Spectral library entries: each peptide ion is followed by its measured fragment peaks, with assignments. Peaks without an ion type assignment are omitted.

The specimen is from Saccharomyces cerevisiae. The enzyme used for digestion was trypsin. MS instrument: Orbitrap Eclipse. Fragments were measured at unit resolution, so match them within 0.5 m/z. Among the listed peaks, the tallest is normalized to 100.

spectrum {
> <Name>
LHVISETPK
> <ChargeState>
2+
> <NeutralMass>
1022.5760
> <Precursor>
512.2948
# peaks
234.11;9 = b2-NH3+
251.13;39 = b2+
345.16;5 = y3+
350.20;29 = b3+
351.16;3 = b3+ isotope
503.22;100 = prec-H2O++
561.20;9 = y5+
674.32;40 = y6+
675.32;14 = y6+ isotope
679.37;6 = b6+
773.40;93 = y7+
780.38;8 = b7+
781.27;3 = b7+ isotope
}
Reliability: confident, 98%